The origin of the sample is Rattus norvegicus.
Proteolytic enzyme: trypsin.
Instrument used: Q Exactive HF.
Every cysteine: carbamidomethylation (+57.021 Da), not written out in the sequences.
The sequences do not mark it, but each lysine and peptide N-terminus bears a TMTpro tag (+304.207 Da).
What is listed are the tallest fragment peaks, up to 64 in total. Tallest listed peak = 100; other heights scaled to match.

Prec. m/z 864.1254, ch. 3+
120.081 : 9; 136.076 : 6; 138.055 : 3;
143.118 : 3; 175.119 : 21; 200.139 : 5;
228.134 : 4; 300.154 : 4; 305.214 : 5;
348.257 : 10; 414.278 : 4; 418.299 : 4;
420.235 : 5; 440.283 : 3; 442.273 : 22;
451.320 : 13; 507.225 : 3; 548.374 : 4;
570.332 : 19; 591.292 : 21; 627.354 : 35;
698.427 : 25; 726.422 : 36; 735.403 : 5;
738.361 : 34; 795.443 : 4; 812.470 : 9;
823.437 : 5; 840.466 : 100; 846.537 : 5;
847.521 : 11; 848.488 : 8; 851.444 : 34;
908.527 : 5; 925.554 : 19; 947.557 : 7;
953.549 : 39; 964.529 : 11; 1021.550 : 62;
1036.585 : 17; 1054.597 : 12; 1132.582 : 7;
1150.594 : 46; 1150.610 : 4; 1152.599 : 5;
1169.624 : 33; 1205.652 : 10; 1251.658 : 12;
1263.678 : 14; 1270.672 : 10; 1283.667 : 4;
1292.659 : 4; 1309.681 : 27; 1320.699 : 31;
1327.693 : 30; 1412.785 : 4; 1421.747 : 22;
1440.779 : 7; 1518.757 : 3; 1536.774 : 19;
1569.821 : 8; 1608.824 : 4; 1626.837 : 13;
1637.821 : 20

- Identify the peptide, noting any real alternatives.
  HQGVNITDTGLEGLLFGMLDR - secure, 99%

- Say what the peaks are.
  175.119 → y1+
591.292 → y5+
738.361 → y6+
851.444 → y7+
964.529 → y8+
1021.550 → y9+
1150.594 → y10+
1263.678 → y11+
1320.699 → y12+
1421.747 → y13+
1536.774 → y14+
1637.821 → y15+
442.273 → b1+
570.332 → b2+
627.354 → b3+
726.422 → b4+
840.466 → b5+
953.549 → b6+
1054.597 → b7+
1169.624 → b8+
1270.672 → b9+
1327.693 → b10+
1440.779 → b11+
1569.821 → b12+
1626.837 → b13+
1132.582 → y10-H2O+
1518.757 → y14-H2O+
823.437 → b5-NH3+
1036.585 → b7-H2O+
1152.599 → b8-NH3+
1309.681 → b10-H2O+
1608.824 → b13-H2O+
414.278 → a1+
698.427 → a4+
812.470 → a5+
925.554 → a6+
1412.785 → a11+
200.139 → int. NI-CO
228.134 → int. NI
300.154 → int. GLE
120.081 → imm. F
305.214 → intact tag

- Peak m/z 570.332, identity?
  m/z: 570.332 | Ion: b2+ | Description: the first 2 residues (HQ), charge 1+